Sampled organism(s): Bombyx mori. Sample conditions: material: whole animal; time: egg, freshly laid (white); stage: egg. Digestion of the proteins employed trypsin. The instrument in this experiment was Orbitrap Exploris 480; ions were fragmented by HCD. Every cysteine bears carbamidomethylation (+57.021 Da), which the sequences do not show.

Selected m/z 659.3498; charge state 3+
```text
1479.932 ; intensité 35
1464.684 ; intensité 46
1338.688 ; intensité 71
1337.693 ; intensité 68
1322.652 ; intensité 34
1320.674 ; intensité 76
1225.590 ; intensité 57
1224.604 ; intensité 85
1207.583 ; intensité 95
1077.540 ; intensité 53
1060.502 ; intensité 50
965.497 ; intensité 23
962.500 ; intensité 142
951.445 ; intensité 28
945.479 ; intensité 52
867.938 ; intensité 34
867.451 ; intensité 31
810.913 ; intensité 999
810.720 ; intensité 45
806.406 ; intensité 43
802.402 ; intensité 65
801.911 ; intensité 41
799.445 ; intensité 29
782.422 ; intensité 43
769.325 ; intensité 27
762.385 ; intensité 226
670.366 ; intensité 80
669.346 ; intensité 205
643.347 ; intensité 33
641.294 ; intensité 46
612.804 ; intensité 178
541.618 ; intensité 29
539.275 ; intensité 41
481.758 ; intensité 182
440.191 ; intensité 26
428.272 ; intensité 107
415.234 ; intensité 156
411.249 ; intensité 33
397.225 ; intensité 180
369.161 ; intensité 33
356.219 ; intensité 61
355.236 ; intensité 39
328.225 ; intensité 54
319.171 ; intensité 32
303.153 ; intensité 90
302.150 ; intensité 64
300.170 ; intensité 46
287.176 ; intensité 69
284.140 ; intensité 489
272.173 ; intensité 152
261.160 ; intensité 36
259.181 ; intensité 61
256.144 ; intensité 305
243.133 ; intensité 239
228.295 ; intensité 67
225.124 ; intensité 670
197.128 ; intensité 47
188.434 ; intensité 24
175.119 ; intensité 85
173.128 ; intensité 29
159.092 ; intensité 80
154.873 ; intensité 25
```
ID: (+42.01)-SLIPWLFDYEIERPR (99%)
Elemental formula: C94H138N22O25 | Calculated mass: 1975.0203 Da | Protein match: Heat shock protein hsp 19.9 (Hsp19.9, Q5R1P7) | Location: 2-16 | Species: Bombyx mori | Precursor neutral mass: 1975.028 Da
Peak identities: y1 = 175.119, y2 = 272.173, y3 = 428.272, y6 = 799.445, y7 = 962.500, y7²⁺ = 481.758, y8 = 1077.540, y8²⁺ = 539.275, y9 = 1224.604, y9²⁺ = 612.804, y10 = 1337.693, y10²⁺ = 669.346, y11²⁺ = 762.385, y12²⁺ = 810.913, y13²⁺ = 867.451, b2 = 243.133, b3 = 356.219, y3-NH3 = 411.249, y6-NH3 = 782.422, y7-NH3 = 945.479, y8-NH3 = 1060.502, y9-NH3 = 1207.583, y10-NH3 = 1320.674, y12-H2O²⁺ = 801.911, y12-NH3²⁺ = 802.402, b2-H2O = 225.124, a3 = 328.225, PW-CO internal = 256.144, LF internal = 261.160, PW internal = 284.140, WL internal = 300.170, IPW internal = 397.225, immonium W = 159.092, y10+i = 1338.688